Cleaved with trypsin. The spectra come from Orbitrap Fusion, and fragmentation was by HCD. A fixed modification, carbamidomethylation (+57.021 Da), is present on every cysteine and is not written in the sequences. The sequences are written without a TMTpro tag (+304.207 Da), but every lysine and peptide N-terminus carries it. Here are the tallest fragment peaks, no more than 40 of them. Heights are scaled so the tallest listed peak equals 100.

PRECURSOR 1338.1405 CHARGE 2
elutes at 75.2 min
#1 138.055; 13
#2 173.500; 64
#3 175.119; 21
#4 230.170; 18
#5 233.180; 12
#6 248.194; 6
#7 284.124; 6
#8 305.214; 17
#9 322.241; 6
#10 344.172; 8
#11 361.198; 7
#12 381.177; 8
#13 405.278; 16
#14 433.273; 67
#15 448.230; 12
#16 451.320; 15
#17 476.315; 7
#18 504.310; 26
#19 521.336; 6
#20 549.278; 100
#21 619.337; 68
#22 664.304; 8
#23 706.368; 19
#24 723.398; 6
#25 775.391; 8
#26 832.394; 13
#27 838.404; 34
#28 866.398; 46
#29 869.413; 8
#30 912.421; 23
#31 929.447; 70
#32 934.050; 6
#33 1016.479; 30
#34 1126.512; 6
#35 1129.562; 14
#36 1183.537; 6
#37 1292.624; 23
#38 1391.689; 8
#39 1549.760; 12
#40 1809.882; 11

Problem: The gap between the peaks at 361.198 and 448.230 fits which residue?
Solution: Taking the difference yields 87.032, in agreement with serine (S), residue mass 87.032.

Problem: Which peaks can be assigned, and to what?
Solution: 175.12 y1, 284.12 internal PAD, 305.21 tag ion, 344.17 y2-NH3, 361.20 y2, 381.18 internal PPAD, 405.28 a1, 433.27 b1, 448.23 y3, 476.32 a2, 504.31 b2, 549.28 y4, 619.34 b3, 664.30 y5, 706.37 b4, 775.39 y14²⁺, 832.39 y7, 838.40 a5, 866.40 b5, 912.42 y8-NH3, 929.45 y8, 1016.48 y9, 1126.51 b7, 1129.56 y10, 1183.54 b8, 1292.62 y11, 1391.69 y12, 1549.76 y14, 1809.88 y16

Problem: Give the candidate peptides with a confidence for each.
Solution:
* QADSCPYGTVYLSPPADTSWR - very strong, 99%